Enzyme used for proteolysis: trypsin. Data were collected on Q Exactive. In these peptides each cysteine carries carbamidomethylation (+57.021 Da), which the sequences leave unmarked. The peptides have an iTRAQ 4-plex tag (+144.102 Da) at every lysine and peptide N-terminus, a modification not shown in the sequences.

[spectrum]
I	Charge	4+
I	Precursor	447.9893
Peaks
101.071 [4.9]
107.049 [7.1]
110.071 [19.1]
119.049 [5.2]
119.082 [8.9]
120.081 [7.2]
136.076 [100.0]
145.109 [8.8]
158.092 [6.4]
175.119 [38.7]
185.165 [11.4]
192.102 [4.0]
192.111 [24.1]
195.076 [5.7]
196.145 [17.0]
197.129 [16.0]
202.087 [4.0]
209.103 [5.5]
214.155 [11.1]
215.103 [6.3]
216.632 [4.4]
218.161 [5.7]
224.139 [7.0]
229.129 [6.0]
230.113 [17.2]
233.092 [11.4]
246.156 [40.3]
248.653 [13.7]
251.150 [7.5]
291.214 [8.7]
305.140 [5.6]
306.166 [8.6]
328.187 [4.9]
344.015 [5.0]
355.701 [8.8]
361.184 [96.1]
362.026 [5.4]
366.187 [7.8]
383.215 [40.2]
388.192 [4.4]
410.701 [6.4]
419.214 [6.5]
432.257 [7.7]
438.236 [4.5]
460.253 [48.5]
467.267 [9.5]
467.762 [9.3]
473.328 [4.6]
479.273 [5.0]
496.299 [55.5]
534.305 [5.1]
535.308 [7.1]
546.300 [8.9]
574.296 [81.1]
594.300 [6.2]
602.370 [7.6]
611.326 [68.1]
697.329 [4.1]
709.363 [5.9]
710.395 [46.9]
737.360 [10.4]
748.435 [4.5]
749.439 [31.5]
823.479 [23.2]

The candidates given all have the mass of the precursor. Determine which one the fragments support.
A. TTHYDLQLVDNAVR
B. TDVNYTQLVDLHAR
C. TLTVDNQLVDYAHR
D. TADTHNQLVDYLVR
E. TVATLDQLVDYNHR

Choice B, TDVNYTQLVDLHAR.

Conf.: high, 99%
Peak assignments:
Y immonium	136.076
b2	361.184
b4	574.296
y5	611.326
y4	496.299
b3	460.253
y6	710.395
b1	246.156
y3	383.215
y1	175.119
y3++	192.111
y7	823.479
H immonium	110.071
internal TQ	230.113
y4++	248.653
b5	737.360
y8-H2O++	467.267
y8-NH3++	467.762
a4	546.300
tag ion	145.109
y6++	355.701
y5++	306.166
y3-NH3	366.187
a3	432.257
internal LH	251.150
y1-NH3	158.092
internal DV	215.103
y5-NH3	594.300
y2-NH3	229.129
a5	709.363
a1	218.161
internal HA	209.103
y4-NH3	479.273
Q immonium	101.071
internal LVD	328.187